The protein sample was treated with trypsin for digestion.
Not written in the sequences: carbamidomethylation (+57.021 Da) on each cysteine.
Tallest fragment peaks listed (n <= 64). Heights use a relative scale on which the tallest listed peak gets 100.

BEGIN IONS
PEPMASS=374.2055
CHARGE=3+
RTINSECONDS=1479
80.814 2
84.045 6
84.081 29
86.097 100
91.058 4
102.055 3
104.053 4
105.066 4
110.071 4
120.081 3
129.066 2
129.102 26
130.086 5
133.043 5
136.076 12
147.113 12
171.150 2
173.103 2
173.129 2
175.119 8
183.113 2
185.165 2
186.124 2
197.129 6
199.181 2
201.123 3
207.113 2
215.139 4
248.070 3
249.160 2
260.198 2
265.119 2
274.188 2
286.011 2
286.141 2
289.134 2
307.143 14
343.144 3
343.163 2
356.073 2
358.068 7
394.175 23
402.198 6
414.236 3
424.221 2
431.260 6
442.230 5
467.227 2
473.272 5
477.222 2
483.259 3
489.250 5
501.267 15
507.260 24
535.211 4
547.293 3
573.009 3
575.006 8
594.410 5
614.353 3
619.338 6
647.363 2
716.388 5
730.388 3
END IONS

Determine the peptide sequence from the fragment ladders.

The neutral mass is 1119.595 Da for the 3+ precursor at m/z 374.2055.

y series from the C-terminal end, starting value H2O + H+ (19.018):
y1 147.113: +128.095 = K
y2 307.143: +160.030 = C(+57.02)
y3 394.175: +87.032 = S
y4 507.260: +113.085 = L/I
From: last y ion; to: whole peptide (MH+); difference: 613.34 = an unread stretch

b series, N-terminal end first, starting from the mass of a proton (1.007):
b? 402.198: +401.191 = an unread stretch
b? 501.267: +99.069 = V
b? 614.353: +113.086 = L/I

These singly charged ions give only part of the sequence: (401.191 Da)VLLSCK. I and L are not distinguished.

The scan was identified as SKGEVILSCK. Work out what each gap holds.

401.191: SKGE, 401.191 by calculation
Its calculated mass is 1119.596 Da, and the precursor gives 1119.595.

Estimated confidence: almost certain, 99%
Fragment matches: E-H2O immonium 84.05 | K-NH3 immonium 84.08 | L/I immonium 86.10 | E immonium 102.06 | y1-H2O 129.10 | y1-NH3 130.09 | C(cam) immonium 133.04 | y1 147.11 | internal LS-CO 173.13 | internal LS-H2O 183.11 | internal KG 186.12 | internal LS 201.12 | internal SC 248.07 | internal GEV 286.14 | y2-H2O 289.13 | y2 307.14 | y3 394.18 | b4 402.20 | internal KGEV 414.24 | a5 473.27 | b5-H2O 483.26 | y4-H2O 489.25 | b5 501.27 | y4 507.26 | b6 614.35